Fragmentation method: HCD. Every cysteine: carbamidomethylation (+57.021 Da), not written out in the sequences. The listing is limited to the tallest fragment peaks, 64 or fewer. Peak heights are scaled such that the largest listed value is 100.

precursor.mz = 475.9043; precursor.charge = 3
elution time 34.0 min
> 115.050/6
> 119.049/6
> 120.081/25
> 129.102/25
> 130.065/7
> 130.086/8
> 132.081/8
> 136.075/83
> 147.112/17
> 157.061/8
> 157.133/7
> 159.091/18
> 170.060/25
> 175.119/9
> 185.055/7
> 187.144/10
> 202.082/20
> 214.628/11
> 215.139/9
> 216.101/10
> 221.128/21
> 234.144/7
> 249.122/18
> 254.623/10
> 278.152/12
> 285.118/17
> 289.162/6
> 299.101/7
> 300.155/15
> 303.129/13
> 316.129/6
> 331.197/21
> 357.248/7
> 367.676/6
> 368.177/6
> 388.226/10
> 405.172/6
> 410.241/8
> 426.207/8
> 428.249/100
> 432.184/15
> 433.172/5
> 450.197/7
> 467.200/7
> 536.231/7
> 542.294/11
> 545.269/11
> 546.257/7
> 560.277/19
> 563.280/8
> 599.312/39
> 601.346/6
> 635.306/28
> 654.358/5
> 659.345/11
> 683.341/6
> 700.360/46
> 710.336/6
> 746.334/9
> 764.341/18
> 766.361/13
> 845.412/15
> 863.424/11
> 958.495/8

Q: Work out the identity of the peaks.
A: {"immonium F": 120.081, "y1-H2O+": 129.102, "y1-NH3+": 130.086, "immonium Y": 136.075, "y1+": 147.112, "b2-NH3+": 185.055, "b2+": 202.082, "y4++": 214.628, "int. TF-CO": 221.128, "y2+": 234.144, "int. TF": 249.122, "b3-H2O+": 285.118, "b3+": 303.129, "y3+": 331.197, "y4-H2O+": 410.241, "y4+": 428.249, "b4-H2O+": 432.184, "b4-NH3+": 433.172, "b4+": 450.197, "y5+": 542.294, "b5-H2O+": 545.269, "b5-NH3+": 546.257, "b5+": 563.280, "y6+": 599.312, "y7+": 700.360, "y8-H2O+": 845.412, "y8+": 863.424, "y9-H2O+": 958.495}

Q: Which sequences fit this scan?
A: SNTFLYTGNPPSK
Probability: 0.99

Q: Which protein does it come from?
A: 5'-nucleotidase (NT5E, P21589), residues 244 to 256.

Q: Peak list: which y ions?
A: y1, y2, y3, y4, y5, y6, y7 and y8.